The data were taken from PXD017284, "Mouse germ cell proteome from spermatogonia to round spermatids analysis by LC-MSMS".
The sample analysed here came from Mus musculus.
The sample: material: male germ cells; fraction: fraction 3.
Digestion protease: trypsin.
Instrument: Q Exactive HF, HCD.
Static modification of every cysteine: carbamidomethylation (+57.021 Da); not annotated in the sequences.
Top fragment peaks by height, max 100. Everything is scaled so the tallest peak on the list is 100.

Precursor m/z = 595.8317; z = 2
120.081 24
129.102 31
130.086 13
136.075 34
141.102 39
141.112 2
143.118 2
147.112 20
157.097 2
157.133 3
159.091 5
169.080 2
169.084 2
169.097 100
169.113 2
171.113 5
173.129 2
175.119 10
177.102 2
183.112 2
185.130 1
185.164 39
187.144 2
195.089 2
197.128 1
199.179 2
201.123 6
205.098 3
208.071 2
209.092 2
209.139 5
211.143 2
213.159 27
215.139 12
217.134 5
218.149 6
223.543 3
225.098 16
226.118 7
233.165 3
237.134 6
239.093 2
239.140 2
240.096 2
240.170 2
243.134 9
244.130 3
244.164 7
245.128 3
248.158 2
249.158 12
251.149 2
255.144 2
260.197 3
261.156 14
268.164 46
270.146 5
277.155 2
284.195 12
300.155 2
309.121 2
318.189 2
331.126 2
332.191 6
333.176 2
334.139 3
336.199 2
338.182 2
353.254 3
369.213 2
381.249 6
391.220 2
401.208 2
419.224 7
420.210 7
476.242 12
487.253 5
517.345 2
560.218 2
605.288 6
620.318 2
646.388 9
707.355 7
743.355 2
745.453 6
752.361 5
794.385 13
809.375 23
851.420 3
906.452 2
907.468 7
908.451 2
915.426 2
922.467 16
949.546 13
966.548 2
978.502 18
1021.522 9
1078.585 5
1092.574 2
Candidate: IVALSSSLSN(deam)AK - 0.70
Marked peaks:
147.112,y(1)
218.149,y(2)
333.176,y(3)
420.210,y(4)
620.318,y(6)
707.355,y(7)
794.385,y(8)
907.468,y(9)
978.502,y(10)
213.159,b(2)
284.195,b(3)
129.102,y(1)-H2O
130.086,y(1)-NH3
201.123,y(2)-NH3
185.164,a(2)